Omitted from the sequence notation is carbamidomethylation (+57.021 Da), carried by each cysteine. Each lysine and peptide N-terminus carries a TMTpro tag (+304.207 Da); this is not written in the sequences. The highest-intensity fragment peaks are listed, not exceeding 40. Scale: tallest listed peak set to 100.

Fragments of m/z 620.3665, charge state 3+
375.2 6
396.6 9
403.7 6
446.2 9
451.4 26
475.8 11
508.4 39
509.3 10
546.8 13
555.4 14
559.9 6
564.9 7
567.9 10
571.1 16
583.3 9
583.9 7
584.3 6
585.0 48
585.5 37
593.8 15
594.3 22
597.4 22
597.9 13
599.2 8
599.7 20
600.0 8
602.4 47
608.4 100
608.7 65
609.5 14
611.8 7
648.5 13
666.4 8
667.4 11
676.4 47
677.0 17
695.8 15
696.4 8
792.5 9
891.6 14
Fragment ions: {"403.7": "y6-H2O²⁺", "451.4": "y1", "508.4": "y2", "509.3": "y2+i", "546.8": "b8²⁺", "597.4": "b9²⁺", "648.5": "y4-H2O", "666.4": "y4", "667.4": "b11-H2O²⁺", "676.4": "b11²⁺", "792.5": "b4", "891.6": "b5"}
Candidate: FNLIVSGGTGTGK (confidence 99%)
Modifications: only the fixed ones
Calculated mass: 1858.0809 Da
Share of listed intensity explained: 28%
Bonds covered: 6 of 12
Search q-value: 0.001
From protein: Type II/IV secretion system ATP hydrolase TadA/VirB11/CpaF, TadA subfamily (KY5_5140, A0A291QF25)
Protein positions: 210-222
Species: Streptomyces formicae
Precursor neutral mass: 1858.078 Da
Residues whose order the peaks leave open: F1-I4, S6-G8, G10-T11

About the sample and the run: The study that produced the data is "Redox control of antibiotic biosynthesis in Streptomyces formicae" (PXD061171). Sample: Streptomyces formicae. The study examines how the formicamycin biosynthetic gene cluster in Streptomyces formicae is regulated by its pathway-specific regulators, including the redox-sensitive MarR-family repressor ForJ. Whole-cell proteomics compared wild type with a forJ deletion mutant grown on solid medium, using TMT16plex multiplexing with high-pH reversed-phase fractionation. Sample details: material: whole-cell biomass; medium: SFM agar; time: 5 days growth. The sample was digested using trypsin. The measurements used Orbitrap Eclipse as the mass spectrometer and CID for fragmentation. Fragments were measured at unit resolution, so match them within 0.5 m/z.